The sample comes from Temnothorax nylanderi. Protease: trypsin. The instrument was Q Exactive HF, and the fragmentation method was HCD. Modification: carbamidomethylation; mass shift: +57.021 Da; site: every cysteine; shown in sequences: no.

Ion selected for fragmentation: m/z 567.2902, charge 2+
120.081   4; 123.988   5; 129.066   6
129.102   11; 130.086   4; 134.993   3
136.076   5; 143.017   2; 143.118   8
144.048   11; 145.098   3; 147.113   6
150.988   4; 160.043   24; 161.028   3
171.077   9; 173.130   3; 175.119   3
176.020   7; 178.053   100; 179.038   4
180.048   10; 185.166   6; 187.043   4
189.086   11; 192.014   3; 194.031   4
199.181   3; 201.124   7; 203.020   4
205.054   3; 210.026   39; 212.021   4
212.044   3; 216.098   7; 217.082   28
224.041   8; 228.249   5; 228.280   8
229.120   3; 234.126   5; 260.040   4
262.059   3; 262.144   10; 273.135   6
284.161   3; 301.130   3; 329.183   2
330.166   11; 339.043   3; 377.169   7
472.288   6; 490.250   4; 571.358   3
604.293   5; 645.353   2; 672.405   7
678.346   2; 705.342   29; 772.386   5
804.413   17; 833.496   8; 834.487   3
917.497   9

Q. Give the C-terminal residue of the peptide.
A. That is lysine (K).

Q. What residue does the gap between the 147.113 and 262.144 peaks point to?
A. Observed 115.031, residue mass 115.027, matched to aspartate (D).

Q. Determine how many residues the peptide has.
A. 10 residues long.

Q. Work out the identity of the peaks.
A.
  705.34 y6
  217.08 b2
  804.41 y7
  129.10 y1-H2O
  330.17 b3
  189.09 a2
  262.14 y2
  917.50 y8
  377.17 y3
  147.11 y1
  604.29 y5
  130.09 y1-NH3
  490.25 y4
  329.18 int TNI

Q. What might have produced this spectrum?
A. {"TDLVTNIDDK": "firm, 99%"}